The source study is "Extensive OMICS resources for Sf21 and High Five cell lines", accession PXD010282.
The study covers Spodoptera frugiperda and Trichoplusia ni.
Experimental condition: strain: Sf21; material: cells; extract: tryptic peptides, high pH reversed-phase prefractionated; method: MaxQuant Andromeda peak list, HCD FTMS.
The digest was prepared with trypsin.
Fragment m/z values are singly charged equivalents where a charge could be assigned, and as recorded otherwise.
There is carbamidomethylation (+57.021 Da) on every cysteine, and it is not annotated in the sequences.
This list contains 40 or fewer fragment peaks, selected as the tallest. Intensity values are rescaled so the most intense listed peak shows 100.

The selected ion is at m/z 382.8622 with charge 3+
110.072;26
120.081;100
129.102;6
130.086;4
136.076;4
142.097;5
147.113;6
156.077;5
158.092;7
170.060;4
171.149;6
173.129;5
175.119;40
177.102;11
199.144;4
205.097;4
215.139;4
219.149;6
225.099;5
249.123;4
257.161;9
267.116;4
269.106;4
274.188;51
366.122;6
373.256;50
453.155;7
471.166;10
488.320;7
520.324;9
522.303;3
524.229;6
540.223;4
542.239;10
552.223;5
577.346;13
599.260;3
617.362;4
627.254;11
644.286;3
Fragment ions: 110.072 (imm(H)), 120.081 (imm(F)), 158.092 (y1-NH3+), 171.149 (internal VV-CO), 175.119 (y1+), 177.102 (internal GF-CO), 199.144 (internal VV), 205.097 (internal GF), 225.099 (internal HS), 257.161 (y2-NH3+), 269.106 (internal MH), 274.188 (y2+), 366.122 (b3-H2O+), 373.256 (y3+), 453.155 (b4-H2O+), 471.166 (b4+), 520.324 (y4+), 552.223 (b5-H2O+), 577.346 (y5+), 599.260 (a6+), 627.254 (b6+)
Suggested sequence: DMHSVGFVVR (prob. 99%)
Elemental formula: C50H79N15O14S
Precursor error: -0.3 ppm
Intensity explained: 80%
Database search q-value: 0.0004
Order not shown by the fragments: D1-S4